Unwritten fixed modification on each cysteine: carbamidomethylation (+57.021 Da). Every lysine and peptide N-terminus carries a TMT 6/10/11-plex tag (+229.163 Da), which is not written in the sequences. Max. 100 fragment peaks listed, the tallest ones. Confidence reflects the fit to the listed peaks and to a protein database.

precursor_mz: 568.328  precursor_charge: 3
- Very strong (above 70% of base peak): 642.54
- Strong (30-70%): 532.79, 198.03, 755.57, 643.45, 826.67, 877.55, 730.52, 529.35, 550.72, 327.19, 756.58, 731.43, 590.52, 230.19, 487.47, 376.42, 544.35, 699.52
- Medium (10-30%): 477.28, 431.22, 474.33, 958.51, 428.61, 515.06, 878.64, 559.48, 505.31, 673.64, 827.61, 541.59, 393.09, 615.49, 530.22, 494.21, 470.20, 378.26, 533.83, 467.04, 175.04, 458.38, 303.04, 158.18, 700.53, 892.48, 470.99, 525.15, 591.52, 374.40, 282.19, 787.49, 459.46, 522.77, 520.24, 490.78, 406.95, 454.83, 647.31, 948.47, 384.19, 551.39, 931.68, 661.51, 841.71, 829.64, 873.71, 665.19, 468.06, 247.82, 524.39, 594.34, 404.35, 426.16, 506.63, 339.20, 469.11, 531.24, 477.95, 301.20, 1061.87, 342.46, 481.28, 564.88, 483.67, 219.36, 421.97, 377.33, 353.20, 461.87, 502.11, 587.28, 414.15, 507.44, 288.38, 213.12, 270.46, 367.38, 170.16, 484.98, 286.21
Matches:
1. VEALLAFGEGLAQR [near certain, 99%]
Modified residues: only the fixed ones | Chemical formula: C74[13C]4H128N19[15N]O22 | Calculated monoisotopic mass: 1701.9617 Da | Bonds covered: 8 of 13 | Organism: Homo sapiens | Measured neutral mass: 1701.962 Da
What each peak is: 374.40 (y3+), 544.35 (y5+), 730.52 (y7+), 877.55 (y8+), 458.38 (b2+), 529.35 (b3+), 642.54 (b4+), 755.57 (b5+), 826.67 (b6+), 158.18 (y1-NH3+), 286.21 (y2-NH3+), 487.47 (y4+ or b7++), 530.22 (b3+ M+1), 756.58 (b5+ M+1), 827.61 (b6+ M+1), 878.64 (y8+ M+1)

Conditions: The sample was taken from Homo sapiens. Digestion was done with trypsin. Spectra from Orbitrap Fusion, fragmentation method HCD. Expect fragment mass errors of up to 0.5 m/z.